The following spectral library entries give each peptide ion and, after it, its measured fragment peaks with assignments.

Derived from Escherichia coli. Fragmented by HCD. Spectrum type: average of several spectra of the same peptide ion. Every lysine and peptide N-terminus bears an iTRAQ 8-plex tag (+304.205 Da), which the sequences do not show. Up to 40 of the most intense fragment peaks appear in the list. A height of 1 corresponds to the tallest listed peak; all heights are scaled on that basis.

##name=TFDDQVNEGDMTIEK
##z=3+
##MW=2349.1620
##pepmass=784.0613
MZ, relative abundance, label
104.054, 0.242, immonium M
110.072, 0.783, 
136.076, 0.257, 
139.087, 0.251, 
141.103, 0.198, 
143.101, 0.283, 
145.101, 0.277, 
145.111, 0.193, 
147.109, 0.304, 
149.117, 0.239, 
156.077, 0.220, 
163.099, 0.212, 
166.103, 1.000, 
201.184, 0.813, 
203.185, 0.238, 
205.192, 0.289, 
219.195, 0.657, 
221.195, 0.208, 
223.202, 0.275, 
227.104, 0.229, 
244.094, 0.212, 
298.153, 0.179, 
305.211, 0.284, intact tag
323.222, 0.277, 
406.259, 0.200, b1
424.223, 0.258, 
440.282, 0.190, 
451.318, 0.759, y1
473.758, 0.174, 
548.372, 0.252, 
562.341, 0.195, y2-H2O
576.325, 0.219, 
580.361, 0.510, y2
668.353, 0.229, b3
693.450, 0.195, y3
794.497, 0.235, y4
800.435, 0.190, 
911.442, 0.493, b5
1010.512, 0.297, b6
1137.576, 0.196, 
$$$$
Assignment confidence: 99%

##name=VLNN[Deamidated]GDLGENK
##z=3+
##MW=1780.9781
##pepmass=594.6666
MZ, relative abundance, label
102.055, 0.226, immonium E
110.072, 0.194, 
139.087, 0.173, 
141.067, 0.091, 
141.094, 0.132, 
141.103, 0.130, 
143.101, 0.239, 
145.101, 0.280, 
145.111, 0.149, 
147.109, 0.232, 
149.117, 0.163, 
153.109, 0.105, 
159.077, 0.138, internal GE-CO
163.099, 0.122, 
163.112, 0.115, 
166.103, 0.260, 
171.078, 0.123, 
175.120, 0.097, 
187.073, 0.192, internal GE
201.125, 0.102, 
201.184, 0.573, 
203.185, 0.157, 
205.192, 0.193, 
219.195, 0.567, 
221.196, 0.152, 
223.202, 0.178, 
259.095, 0.216, 
288.084, 0.139, internal N[Deamidated]GD
305.211, 0.443, intact tag
376.287, 0.106, a1
404.280, 1.000, b1
451.318, 0.538, y1
517.366, 0.340, b2
565.362, 0.420, y2
631.409, 0.228, b3
694.406, 0.100, y3
746.438, 0.123, b4
751.427, 0.356, y4
901.463, 0.094, b6-NH3
918.487, 0.735, b6
$$$$
Assignment confidence: 98%